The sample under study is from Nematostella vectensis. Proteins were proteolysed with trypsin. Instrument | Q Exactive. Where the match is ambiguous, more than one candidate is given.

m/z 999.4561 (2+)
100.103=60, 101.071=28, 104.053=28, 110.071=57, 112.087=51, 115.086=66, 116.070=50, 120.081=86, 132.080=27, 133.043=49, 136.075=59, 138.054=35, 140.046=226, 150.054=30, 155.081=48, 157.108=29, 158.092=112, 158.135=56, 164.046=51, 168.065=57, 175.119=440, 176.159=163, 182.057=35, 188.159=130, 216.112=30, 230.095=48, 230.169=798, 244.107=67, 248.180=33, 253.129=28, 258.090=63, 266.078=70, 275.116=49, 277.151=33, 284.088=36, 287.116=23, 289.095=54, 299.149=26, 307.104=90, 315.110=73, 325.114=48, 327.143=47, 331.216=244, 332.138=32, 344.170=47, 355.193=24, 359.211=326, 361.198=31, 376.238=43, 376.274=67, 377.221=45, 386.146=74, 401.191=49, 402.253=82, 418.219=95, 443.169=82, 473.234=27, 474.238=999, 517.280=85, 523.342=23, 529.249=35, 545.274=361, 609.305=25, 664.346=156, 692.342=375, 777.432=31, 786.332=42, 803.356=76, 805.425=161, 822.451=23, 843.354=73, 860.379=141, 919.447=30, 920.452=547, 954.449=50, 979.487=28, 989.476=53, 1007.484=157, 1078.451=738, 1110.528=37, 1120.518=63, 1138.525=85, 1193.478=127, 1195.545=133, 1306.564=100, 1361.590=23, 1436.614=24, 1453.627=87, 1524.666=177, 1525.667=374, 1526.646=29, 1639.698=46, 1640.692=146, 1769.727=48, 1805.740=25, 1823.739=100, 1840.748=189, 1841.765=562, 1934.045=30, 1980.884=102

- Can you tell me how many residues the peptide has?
  Peptide length = 15 residues.

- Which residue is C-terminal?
  Arginine (R)

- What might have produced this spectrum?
  [+229.1629]-EDAFLDSMGPC[+57.0215]QGWR
Estimated probability: 0.99
Lower-ranked matches: nothing close

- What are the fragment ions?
  474.238 b2+
230.169 tag ion
1078.451 y9+
920.452 b6+
175.119 y1+
692.342 b4+
545.274 b3+
359.211 b1+
331.216 a1+
1524.666 y13+
805.425 b5+
1007.484 b7+
664.346 a4+
860.379 y7+
1195.545 b9+
1193.478 y10+
158.092 y1-NH3+
1306.564 y11+
418.219 y3+
1453.627 y12+
120.081 imm F
1138.525 b8+
517.280 a3+
443.169 internal-GPC[+57.0215]Q
803.356 y6+
386.146 internal-PC[+57.0215]Q
315.110 internal-GPC[+57.0215]
843.354 y7-NH3+
244.107 internal-GW
1120.518 b8-H2O+
258.090 internal-PC[+57.0215]
289.095 internal-C[+57.0215]Q
989.476 b7-H2O+
112.087 imm R-NH3
133.043 imm C(cam)
401.191 y3-NH3+
230.095 internal-PC[+57.0215]-CO
155.081 internal-GP
344.170 y2-NH3+
1639.698 y14+
786.332 y6-NH3+
1110.528 a8+
529.249 y4-NH3+
777.432 a5+
361.198 y2+
216.112 internal-GW-CO
157.108 y1-H2O+
101.071 imm Q
979.487 a7+
104.053 imm M
1436.614 y12-NH3+

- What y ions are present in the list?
  y1, y2, y3, y6, y7, y9, y10, y11, y12, y13 and y14.

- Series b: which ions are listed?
  b1, b2, b3, b4, b5, b6, b7, b8 and b9.

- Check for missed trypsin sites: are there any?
  No, none.

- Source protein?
  Gasdermin pore forming domain-containing protein (NEMVEDRAFT_v1g248453, A7T146), residues 326 to 340.